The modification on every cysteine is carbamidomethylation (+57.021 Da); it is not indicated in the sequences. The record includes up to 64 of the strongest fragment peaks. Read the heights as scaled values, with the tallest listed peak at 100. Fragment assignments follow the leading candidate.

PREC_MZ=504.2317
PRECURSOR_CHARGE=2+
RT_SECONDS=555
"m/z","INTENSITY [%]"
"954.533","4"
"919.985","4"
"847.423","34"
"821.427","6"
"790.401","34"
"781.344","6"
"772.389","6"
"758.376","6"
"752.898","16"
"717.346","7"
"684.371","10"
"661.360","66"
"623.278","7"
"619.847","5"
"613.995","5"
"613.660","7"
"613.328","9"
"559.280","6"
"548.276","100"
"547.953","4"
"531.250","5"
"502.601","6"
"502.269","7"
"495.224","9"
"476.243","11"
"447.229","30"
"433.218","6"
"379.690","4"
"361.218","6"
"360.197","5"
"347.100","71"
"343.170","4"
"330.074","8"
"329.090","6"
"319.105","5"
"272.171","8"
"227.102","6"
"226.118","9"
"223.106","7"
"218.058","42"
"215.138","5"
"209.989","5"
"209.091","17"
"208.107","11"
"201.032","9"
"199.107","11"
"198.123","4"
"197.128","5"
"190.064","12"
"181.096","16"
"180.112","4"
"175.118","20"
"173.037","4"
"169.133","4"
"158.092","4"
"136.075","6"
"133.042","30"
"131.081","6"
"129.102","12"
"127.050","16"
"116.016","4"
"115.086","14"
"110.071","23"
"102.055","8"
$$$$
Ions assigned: imm(E) (102.06) | a(1) (133.04) | y(1)-17 (158.09) | y(1) (175.12) | a(2) (190.06) | int(IT-18) (197.13) | int(IT) (215.14) | b(2) (218.06) | a(3) (319.11) | b(3)-18 (329.09) | y(3)-17 (343.17) | b(3) (347.10) | y(3) (360.20) | y(4) (447.23) | parent-18(2+) (495.22) | y(5)-17 (531.25) | y(5) (548.28) | y(6) (661.36) | y(7)-18 (772.39) | y(7) (790.40) | y(8) (847.42)
Assignment: CGEITSNAR (0.99)
Modifications: only the fixed ones; Chemical formula: C38H66N14O16S; Mass error: -1.3 ppm; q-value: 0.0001; Protein: S-adenosylmethionine synthase (LOC116303936, A0A6P8IT70); Precursor neutral mass: 1006.449 Da; Termini: one end was not made by the enzyme; Residues whose order the peaks leave open: N7-A8

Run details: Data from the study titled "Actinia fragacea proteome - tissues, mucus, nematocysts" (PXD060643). Species sampled: Actinia fragacea. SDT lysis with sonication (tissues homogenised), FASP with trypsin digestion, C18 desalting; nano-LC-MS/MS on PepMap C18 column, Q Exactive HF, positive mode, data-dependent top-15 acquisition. The sample: extract: SDT buffer protein extract, trypsin digest. The protein sample was treated with trypsin for digestion. Tandem mass spectra were obtained on Q Exactive HF by means of HCD fragmentation.